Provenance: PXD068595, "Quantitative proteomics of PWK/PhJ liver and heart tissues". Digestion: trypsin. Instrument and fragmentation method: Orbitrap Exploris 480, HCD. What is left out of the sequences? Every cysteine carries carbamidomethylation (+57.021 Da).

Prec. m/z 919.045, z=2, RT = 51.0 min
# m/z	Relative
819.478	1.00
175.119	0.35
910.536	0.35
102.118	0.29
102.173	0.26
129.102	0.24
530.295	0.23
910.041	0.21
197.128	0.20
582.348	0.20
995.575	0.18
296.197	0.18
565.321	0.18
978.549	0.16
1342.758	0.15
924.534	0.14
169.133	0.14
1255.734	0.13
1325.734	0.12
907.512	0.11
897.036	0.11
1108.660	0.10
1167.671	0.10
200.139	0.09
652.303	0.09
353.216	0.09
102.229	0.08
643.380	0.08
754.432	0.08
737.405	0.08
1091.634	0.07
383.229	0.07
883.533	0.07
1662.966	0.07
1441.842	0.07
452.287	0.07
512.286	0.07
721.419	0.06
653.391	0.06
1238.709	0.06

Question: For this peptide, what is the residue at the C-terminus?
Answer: Arginine, symbol R.

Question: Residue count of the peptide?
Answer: Residues: 18.

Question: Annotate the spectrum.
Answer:
y1 +R 175.119
y5 582.348
y6 +A 653.391
y7 +T 754.432
y9 +GI 924.534
y10 +A 995.575
y11 +I 1108.660
y13 +SF 1342.758
y14 +V 1441.842
y14^2 721.419
y16^2 +PV 819.478
y17^2 +K 883.533
b2 +AK 200.139
b13 1255.734
b17 1662.966
y5-NH3 565.321
y7-NH3 737.405
y9-NH3 907.512
y10-NH3 978.549
y11-NH3 1091.634
y13-NH3 1325.734
b12-NH3 1167.671
b13-NH3 1238.709
parent-H2O^2 910.041
parent-NH3^2 910.536
internal-PV-CO 169.133
internal-PV 197.128
internal-PVV 296.197
internal-PVVS 383.229
internal-PVVSF 530.295
internal-PVVSFI 643.380

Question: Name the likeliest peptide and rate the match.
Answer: AKPVVSFIAGITAPPGRR
How sure: 99%

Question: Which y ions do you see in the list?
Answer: y1, y5, y6, y7, y9, y10, y11, y13, y14, y16 and y17.

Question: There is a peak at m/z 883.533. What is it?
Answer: The peak at m/z 883.533 comes from y17^2, that is, the last 17 residues (KPVVSFIAGITAPPGRR), charge 2+.

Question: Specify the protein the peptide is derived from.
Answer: Succinate--CoA ligase [ADP/GDP-forming] subunit alpha, mitochondrial (Suclg1, Q9WUM5), residues 279 to 296.